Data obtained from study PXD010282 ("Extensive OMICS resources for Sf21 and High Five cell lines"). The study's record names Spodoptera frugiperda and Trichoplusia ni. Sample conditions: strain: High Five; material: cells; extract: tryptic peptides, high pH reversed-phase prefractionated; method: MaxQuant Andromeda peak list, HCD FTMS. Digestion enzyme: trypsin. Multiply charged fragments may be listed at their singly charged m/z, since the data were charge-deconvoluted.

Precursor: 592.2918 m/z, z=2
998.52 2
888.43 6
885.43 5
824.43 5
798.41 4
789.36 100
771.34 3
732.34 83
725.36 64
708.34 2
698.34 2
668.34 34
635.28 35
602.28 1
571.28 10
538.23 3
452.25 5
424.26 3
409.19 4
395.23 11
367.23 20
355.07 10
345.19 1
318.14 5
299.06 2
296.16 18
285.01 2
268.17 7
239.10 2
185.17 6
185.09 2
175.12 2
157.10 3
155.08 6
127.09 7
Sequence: (-17.03)-QALVGPPESM(+15.99)R, probability 0.99
Molecular formula: C50H82N14O17S
Monoisotopic mass: 1182.5703 Da
Matched intensity: 89%
Cleavages seen: 7 of 10
Residues whose order the peaks leave open: Q1-L3, S9-M10
Fragment ions: 789.36 y7 | 732.34 y6 | 725.36 y7-CH4SO | 635.28 y5 | 668.34 y6-CH4SO | 367.23 a4 | 296.16 b3 | 395.23 b4 | 571.28 y5-CH4SO | 268.17 a3 | 155.08 a2 | 888.43 y8 | 452.25 b5 | 318.14 y5++ | 409.19 y3 | 771.34 y7-H2O | 424.26 a5 | 538.23 y4 | 157.10 int VG | 175.12 y1 | 345.19 y3-CH4SO